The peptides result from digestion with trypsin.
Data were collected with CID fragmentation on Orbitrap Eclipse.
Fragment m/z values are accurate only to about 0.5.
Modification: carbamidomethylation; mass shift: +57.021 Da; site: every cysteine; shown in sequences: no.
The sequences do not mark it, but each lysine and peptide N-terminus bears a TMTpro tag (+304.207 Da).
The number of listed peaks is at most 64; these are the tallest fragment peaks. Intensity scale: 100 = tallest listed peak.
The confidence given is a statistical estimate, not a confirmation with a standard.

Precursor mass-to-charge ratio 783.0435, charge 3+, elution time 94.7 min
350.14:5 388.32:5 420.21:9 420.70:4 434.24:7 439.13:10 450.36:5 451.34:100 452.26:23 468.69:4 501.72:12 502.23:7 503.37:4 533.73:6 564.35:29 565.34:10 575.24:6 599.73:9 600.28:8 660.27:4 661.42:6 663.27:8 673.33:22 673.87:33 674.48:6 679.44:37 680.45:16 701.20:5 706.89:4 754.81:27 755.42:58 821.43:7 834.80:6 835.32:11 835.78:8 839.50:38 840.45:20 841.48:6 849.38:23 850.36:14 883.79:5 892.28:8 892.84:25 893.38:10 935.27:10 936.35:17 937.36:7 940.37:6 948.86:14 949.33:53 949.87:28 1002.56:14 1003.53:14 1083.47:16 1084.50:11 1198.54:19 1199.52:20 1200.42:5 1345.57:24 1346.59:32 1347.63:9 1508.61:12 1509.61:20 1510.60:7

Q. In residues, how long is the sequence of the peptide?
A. Peptide length = 14 residues.

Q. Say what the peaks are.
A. {"420.21": "y_4^2+", "451.34": "y_1", "452.26": "y_1 iso1", "468.69": "b_6^2+", "501.72": "y_5^2+", "564.35": "y_2", "565.34": "y_2 iso1", "575.24": "y_6^2+", "599.73": "b_8^2+", "661.42": "y_3-18", "663.27": "b_4", "673.33": "b_9^2+", "679.44": "y_3", "680.45": "y_3 iso1", "754.81": "b_10^2+", "835.32": "b_11^2+", "839.50": "y_4", "840.45": "y_4 iso1", "849.38": "b_5", "850.36": "b_5 iso1", "892.84": "b_12^2+", "936.35": "b_6", "937.36": "b_6 iso1", "949.33": "b_13^2+", "1002.56": "y_5", "1083.47": "b_7", "1084.50": "b_7 iso1", "1198.54": "b_8", "1345.57": "b_9", "1508.61": "b_10"}

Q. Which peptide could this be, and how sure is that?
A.
#1 EGGDWSFDFYCDLK [near certain]

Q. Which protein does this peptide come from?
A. 5-carboxymethyl-2-hydroxymuconate semialdehyde dehydrogenase (KY5_2590c, A0A291Q7U1), residues 479 to 492.

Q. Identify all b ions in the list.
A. b4, b5, b6, b7, b8, b9, b10, b11, b12 and b13.

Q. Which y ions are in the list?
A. y1, y2, y3, y4, y5 and y6.

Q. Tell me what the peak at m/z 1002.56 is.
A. Peak at m/z 1002.56, assigned y_5: the last 5 residues (YCDLK), charge 1+.